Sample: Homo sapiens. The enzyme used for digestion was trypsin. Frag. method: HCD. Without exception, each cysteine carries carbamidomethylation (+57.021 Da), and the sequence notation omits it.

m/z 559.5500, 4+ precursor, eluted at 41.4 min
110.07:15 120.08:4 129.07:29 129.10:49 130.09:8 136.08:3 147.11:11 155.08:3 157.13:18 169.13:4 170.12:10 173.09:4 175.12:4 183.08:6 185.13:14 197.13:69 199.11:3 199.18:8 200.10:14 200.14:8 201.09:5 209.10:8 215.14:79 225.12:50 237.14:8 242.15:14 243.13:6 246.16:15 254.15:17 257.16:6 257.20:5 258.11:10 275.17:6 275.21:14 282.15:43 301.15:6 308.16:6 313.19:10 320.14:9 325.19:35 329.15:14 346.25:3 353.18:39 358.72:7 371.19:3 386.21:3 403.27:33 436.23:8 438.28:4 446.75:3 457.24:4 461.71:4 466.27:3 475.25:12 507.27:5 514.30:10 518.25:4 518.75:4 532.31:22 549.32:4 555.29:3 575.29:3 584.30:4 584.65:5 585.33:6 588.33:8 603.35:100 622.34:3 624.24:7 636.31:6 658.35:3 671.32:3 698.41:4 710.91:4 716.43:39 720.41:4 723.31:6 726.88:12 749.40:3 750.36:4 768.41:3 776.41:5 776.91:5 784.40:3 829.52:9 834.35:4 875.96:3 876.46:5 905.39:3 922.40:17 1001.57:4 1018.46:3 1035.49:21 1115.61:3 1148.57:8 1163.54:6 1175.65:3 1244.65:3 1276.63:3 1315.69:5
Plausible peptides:
* EIGAIAQVHAENGDLIAEGAKK selected as M+1 | very likely, 90%
Modified residues: none
Elemental formula: C96H160N28O33
Protein's organism: Homo sapiens
Observed mass: 2234.171 Da (M+1 peak)
Order taken from the database: E1-I2, G3-A4, A6-Q7, G13-D14
Fragment assignments: 110.07 H immonium, 129.07 internal GA, 129.10 y1-H2O+, 130.09 y1-NH3+, 147.11 y1+, 157.13 internal AI-CO, 173.09 internal AE-CO, 183.08 internal AE-H2O, 185.13 internal AI, 200.10 internal AQ, 200.14 internal AK, 201.09 internal AE, 209.10 internal HA, 215.14 a2+, 225.12 b2-H2O+, 237.14 internal VH, 242.15 internal IGA, 243.13 b2+, 257.16 internal GAK, 257.20 y2-H2O+, 258.11 internal AEG, 275.21 y2+, 282.15 b3-H2O+, 313.19 internal IAQ, 329.15 internal AEGA, 346.25 y3+, 353.18 b4-H2O+, 358.72 y7++, 371.19 b4+, 386.21 internal EGAK, 403.27 y4+, 436.23 internal AQVH, 466.27 b5-H2O+, 514.30 y5-H2O+, 532.31 y5+, 585.33 y6-H2O+, 603.35 y6+, 658.35 y13++, 716.43 y7+, 726.88 y14++, 776.41 y15++, 776.91 y15++ 13C, 829.52 y8+, 875.96 y17++, 876.46 y17++ 13C, 1001.57 y10+, 1115.61 y11+, 1244.65 y12+, 1315.69 y13+